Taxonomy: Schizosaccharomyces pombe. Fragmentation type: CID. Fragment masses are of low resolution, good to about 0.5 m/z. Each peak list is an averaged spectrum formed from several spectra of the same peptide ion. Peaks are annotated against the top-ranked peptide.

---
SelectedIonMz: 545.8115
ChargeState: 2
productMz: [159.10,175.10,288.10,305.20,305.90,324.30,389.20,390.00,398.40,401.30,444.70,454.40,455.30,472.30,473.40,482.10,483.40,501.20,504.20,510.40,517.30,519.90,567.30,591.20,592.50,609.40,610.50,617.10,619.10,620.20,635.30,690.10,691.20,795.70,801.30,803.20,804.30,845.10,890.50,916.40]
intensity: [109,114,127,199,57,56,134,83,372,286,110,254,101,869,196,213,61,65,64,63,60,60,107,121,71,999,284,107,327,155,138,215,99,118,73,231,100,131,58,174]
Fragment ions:
* 175.10 = y1+ +R
* 288.10 = y2+ +I
* 401.30 = y3+ +I
* 472.30 = y4+ +A
* 609.40 = y5+ +H
* 305.20 = y5++
* 398.40 = y6++ +W
* 482.10 = b4+
* 619.10 = b5+ +H
* 690.10 = b6+ +A
* 803.20 = b7+ +I
* 916.40 = b8+ +I
* 890.50 = y7-H2O+
* 591.20 = a5+ or y5-H2O+
* 159.10 = immonium W
* 473.40 = y4+ 13C
* 610.50 = y5+ 13C
* 620.20 = b5+ 13C
* 691.20 = b6+ 13C
* 804.30 = b7+ 13C
Call: E[Glu->pyro-Glu]ALWHAIIR (prob. 0.99)
PTMs: cyclisation to pyroglutamate on E1
Elemental formula: C52H79N15O11